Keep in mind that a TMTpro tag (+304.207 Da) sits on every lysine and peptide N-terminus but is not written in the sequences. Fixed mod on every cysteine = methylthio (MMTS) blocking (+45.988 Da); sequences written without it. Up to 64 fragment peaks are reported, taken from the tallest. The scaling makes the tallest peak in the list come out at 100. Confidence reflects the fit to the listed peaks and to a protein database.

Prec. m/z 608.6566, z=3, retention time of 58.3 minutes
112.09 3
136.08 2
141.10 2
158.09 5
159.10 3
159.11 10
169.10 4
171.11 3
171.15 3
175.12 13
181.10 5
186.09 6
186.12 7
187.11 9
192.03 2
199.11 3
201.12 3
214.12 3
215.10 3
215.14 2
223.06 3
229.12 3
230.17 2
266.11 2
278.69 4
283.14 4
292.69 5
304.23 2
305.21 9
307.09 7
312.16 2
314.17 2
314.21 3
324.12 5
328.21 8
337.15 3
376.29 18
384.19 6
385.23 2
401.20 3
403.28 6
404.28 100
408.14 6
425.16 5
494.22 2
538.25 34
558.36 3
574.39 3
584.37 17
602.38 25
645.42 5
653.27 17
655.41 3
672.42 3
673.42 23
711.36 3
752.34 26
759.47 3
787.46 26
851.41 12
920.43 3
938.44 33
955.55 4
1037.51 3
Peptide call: VPTANVSVVDLTCR - very strong
Formula: C71[13C]7H135N19[15N]2O24S2; Precursor error: -6.9 ppm; Share of listed intensity explained: 87%; Backbone bonds with an ion: 12 of 13; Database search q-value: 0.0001; Protein match: Glyceraldehyde-3-phosphate dehydrogenase (GAPDH, P04406); Protein's organism: Homo sapiens; Observed mass: 1822.948 Da
Interpreted peaks: 175.12 -> y1, 324.12 -> y2, 425.16 -> y3, 538.25 -> y4, 653.27 -> y5, 752.34 -> y6, 851.41 -> y7, 938.44 -> y8, 1037.51 -> y9, 404.28 -> b1, 602.38 -> b3, 673.42 -> b4, 787.46 -> b5, 158.09 -> y1-17, 307.09 -> y2-17, 408.14 -> y3-17, 920.43 -> y8-18, 584.37 -> b3-18, 655.41 -> b4-18, 955.55 -> b7-18, 376.29 -> a1, 574.39 -> a3, 645.42 -> a4, 759.47 -> a5, 159.11 -> int VS-28, 169.10 -> int VS-18, 171.11 -> int PT-28, 181.10 -> int PT-18, 186.09 -> int AN, 186.12 -> int NV-28, 187.11 -> int VS, 199.11 -> int PT, 201.12 -> int DL-28, 214.12 -> int NV, 215.10 -> int VD, 215.14 -> int LT, 229.12 -> int DL, 314.17 -> int VVD, 384.19 -> int PTAN, 401.20 -> int SVVD, 112.09 -> immonium R-17, 305.21 -> whole tag

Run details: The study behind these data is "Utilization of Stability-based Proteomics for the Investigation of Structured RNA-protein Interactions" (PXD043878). The sample was prepared from Homo sapiens. Sample details: strain: LNCaP; material: nuclear lysate. Cleaved with trypsin. For these measurements the instrument was Orbitrap Exploris 480 and fragmentation was done by HCD.